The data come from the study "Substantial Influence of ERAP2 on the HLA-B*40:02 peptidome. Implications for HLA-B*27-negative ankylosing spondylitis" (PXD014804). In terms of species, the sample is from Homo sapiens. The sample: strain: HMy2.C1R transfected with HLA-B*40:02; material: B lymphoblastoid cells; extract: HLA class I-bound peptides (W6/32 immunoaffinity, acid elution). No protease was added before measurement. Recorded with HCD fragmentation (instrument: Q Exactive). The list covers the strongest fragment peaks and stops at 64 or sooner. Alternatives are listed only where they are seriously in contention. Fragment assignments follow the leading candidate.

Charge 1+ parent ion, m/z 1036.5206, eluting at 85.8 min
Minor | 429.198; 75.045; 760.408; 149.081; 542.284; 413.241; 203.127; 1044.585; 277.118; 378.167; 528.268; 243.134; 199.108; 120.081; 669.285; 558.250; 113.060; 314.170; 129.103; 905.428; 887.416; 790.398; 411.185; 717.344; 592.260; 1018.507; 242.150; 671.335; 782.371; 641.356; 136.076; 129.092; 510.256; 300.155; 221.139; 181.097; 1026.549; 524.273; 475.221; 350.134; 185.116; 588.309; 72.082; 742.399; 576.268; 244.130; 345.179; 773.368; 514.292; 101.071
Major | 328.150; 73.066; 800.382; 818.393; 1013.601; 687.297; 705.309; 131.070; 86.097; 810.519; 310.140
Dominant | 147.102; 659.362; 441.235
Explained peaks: 659.362 y6; 760.408 y7; 277.118 b2; 378.167 b3; 475.221 b4; 576.268 b5; 705.309 b6; 818.393 b7; 905.428 b8; 641.356 y6-H2O; 742.399 y7-H2O; 558.250 b5-H2O; 687.297 b6-H2O; 800.382 b7-H2O; 887.416 b8-H2O; 790.398 a7; 1018.507 parent-H2O; 300.155 internal TPT; 310.140 internal ETP-H2O; 328.150 internal ETP; 429.198 internal ETPT; 441.235 internal PTEI; 528.268 internal PTEIS; 86.097 imm L/I; 120.081 imm F
Likeliest peptide: FETPTEISL
Estimated probability: 99%
Mods: none
Chemical formula: C47H73N9O17
Explained intensity: 50%
Bonds covered: 7 of 8
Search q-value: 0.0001
Protein match: Calcium/calmodulin-dependent protein kinase type IV (CAMK4, Q16566)
Protein positions: 108-116
Protein's organism: Homo sapiens